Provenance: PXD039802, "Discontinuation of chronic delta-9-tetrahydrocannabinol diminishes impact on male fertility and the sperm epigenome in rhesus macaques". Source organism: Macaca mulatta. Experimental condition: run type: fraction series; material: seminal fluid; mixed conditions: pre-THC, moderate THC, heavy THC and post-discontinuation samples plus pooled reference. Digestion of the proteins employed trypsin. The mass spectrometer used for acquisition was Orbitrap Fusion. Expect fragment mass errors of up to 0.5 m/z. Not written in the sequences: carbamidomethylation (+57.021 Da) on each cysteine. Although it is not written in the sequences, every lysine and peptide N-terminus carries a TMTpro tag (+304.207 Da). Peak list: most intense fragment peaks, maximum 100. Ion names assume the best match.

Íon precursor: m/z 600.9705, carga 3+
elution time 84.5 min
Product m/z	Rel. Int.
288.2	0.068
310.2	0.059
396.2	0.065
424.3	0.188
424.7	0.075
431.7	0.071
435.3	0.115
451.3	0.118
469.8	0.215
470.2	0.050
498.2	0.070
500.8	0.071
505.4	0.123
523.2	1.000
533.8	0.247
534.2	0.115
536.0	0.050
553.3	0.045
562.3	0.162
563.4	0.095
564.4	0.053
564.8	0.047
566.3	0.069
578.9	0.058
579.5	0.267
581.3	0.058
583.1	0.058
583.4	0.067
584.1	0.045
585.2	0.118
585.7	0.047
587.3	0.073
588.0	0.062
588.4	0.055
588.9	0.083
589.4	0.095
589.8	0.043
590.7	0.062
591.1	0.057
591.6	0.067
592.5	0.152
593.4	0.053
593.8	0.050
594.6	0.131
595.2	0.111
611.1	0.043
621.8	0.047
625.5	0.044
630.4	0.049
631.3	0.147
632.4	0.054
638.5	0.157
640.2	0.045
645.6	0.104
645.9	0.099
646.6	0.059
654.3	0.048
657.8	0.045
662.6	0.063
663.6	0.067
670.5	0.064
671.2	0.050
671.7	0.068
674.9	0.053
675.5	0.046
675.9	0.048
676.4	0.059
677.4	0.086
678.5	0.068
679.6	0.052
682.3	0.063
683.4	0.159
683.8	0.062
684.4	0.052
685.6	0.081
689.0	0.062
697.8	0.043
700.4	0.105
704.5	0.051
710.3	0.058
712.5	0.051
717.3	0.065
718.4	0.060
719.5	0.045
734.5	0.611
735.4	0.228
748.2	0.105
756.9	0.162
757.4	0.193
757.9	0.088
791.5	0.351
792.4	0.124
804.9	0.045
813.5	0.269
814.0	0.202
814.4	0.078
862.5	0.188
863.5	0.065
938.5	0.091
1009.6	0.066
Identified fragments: 677.4 y(5), 734.5 y(6), 862.5 y(7), 1009.6 y(8), 505.4 y(8)++, 585.2 y(9)++, 534.2 b(6)++, 757.4 b(10)++, 814.0 b(11)++, 595.2 parent-H2O+++, 735.4 y(6) iso1, 863.5 y(7) iso1
Assignment: ILTCM(ox)QGMEEIR
Est. probability: 0.80
Precursor neutral mass: 1799.890 Da